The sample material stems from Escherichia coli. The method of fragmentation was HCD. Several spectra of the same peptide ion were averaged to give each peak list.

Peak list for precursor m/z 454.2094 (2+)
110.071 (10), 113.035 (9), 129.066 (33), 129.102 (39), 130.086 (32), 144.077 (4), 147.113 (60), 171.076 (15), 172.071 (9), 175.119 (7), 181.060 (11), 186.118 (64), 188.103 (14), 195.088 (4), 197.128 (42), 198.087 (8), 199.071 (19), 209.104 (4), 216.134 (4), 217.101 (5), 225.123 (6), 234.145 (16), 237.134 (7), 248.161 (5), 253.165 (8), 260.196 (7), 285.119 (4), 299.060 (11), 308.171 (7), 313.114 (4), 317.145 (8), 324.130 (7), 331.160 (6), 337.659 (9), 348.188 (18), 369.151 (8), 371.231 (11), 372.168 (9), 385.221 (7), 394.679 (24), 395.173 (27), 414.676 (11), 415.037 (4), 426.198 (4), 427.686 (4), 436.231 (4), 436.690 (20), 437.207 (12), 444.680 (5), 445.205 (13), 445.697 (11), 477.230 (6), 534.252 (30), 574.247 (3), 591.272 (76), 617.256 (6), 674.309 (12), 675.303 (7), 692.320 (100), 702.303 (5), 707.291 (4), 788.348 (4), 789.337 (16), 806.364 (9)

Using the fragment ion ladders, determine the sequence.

In neutral form, the 2+ precursor at m/z 454.2094 has a mass of 906.404 Da.

In the y series, reading runs from the C-terminus and begins at water plus a proton (19.018):
y1 147.113: +128.095 = K
y2 234.145: +87.032 = S
y3 348.188: +114.043 = N
y4 477.230: +129.042 = E
y5 534.252: +57.022 = G
y6 591.272: +57.020 = G
y7 692.320: +101.048 = T
y8 806.364: +114.044 = N
The whole peptide (MH+) lies 101.05 above the last y ion, matching T

The match is the peptide TNTGGENSK. Its calculated mass is 906.404 Da.

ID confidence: almost certain, 99%
Ion assignments: 147.11 -> y(1), 234.15 -> y(2), 348.19 -> y(3), 477.23 -> y(4), 534.25 -> y(5), 591.27 -> y(6), 692.32 -> y(7), 806.36 -> y(8), 317.15 -> b(3), 129.10 -> y(1)-H2O, 130.09 -> y(1)-NH3, 216.13 -> y(2)-H2O, 331.16 -> y(3)-NH3, 574.25 -> y(6)-NH3, 674.31 -> y(7)-H2O, 337.66 -> y(7)-H2O(2+), 788.35 -> y(8)-H2O, 789.34 -> y(8)-NH3, 394.68 -> y(8)-H2O(2+), 395.17 -> y(8)-NH3(2+), 198.09 -> b(2)-H2O, 199.07 -> b(2)-NH3, 188.10 -> a(2), 445.21 -> p-H2O(2+), 445.70 -> p-NH3(2+), 675.30 -> y(7)-H2O 13C